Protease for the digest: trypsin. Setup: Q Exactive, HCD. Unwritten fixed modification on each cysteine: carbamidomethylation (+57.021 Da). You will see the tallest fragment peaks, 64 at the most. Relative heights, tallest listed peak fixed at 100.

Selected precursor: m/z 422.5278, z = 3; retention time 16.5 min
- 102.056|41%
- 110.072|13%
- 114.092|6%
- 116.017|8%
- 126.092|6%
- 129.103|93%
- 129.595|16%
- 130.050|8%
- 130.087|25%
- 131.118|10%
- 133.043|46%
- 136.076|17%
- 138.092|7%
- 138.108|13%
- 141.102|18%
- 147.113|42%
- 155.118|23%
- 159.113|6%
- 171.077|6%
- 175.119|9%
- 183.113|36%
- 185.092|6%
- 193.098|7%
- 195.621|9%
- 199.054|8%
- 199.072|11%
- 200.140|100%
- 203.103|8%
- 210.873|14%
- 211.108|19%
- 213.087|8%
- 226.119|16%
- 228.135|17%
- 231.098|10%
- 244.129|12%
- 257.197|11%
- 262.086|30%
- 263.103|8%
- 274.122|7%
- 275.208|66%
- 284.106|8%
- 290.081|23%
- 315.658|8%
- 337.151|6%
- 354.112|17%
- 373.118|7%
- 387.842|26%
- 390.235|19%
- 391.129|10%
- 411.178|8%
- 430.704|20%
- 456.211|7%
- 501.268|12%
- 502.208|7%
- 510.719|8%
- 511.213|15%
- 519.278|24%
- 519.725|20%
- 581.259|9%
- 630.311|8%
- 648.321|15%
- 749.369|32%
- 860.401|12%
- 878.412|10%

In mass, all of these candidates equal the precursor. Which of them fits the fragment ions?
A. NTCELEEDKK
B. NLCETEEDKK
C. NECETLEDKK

NLCETEEDKK, choice B.

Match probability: 0.99
Fragment assignments: Imm-E = 102.056 | y1-H2O = 129.103 | y2-NH3^2+ = 129.595 | y1-NH3 = 130.087 | Imm-C(cam) = 133.043 | y2^2+ = 138.108 | y1 = 147.113 | y3^2+ = 195.621 | a2 = 200.140 | internal ET-CO = 203.103 | b2-NH3 = 211.108 | internal ET-H2O = 213.087 | b2 = 228.135 | internal ET = 231.098 | internal DK = 244.129 | y2-H2O = 257.197 | internal CE-CO = 262.086 | internal LC = 274.122 | y2 = 275.208 | internal CE = 290.081 | y5-H2O^2+ = 315.658 | internal CET-H2O = 373.118 | y3 = 390.235 | internal CET = 391.129 | y7-H2O^2+ = 430.704 | y4-H2O = 501.268 | y8-H2O^2+ = 510.719 | y8-NH3^2+ = 511.213 | y4 = 519.278 | y8^2+ = 519.725 | y5-H2O = 630.311 | y5 = 648.321 | y6 = 749.369 | y7-H2O = 860.401 | y7 = 878.412